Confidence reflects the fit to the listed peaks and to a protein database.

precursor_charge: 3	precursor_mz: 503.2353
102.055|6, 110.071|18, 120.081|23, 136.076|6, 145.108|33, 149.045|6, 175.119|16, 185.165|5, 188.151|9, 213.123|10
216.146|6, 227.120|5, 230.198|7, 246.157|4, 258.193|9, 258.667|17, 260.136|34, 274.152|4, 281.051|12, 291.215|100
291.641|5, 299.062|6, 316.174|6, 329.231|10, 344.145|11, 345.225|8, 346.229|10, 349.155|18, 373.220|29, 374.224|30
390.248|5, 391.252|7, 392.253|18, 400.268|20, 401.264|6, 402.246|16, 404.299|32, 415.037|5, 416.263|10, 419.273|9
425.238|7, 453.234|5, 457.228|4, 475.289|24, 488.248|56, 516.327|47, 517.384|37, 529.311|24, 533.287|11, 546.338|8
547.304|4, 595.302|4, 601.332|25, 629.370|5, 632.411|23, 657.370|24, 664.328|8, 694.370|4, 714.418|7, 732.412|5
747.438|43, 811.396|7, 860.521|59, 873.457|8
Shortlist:
- (itraq4)-GNHEDFMMNLR (0.90)
Precursor error: +0.7 ppm
Share of listed intensity explained: 18%
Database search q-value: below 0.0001
Protein match: Serine/threonine-protein phosphatase with EF-hands 1 (Ppef1, O35655)
Species: Mus musculus
Measured neutral mass: 1506.684 Da
Residues the ladder does not order: G1-N2, N9-L10
Fragment matches: 102.055 (E immonium), 110.071 (H immonium), 120.081 (F immonium), 145.108 (cleaved tag), 175.119 (y1), 227.120 (b3++), 291.641 (b4++), 316.174 (b2), 349.155 (b5++), 402.246 (y3), 425.238 (a3), 453.234 (b3), 533.287 (y4), 664.328 (y5), 811.396 (y6)

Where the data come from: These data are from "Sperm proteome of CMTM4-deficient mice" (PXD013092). Organism(s): Mus musculus. Sample conditions: material: sperm; itraq mix: Cmtm4 knockout and wild type. The digestion used trypsin. Analysis was carried out on Q Exactive.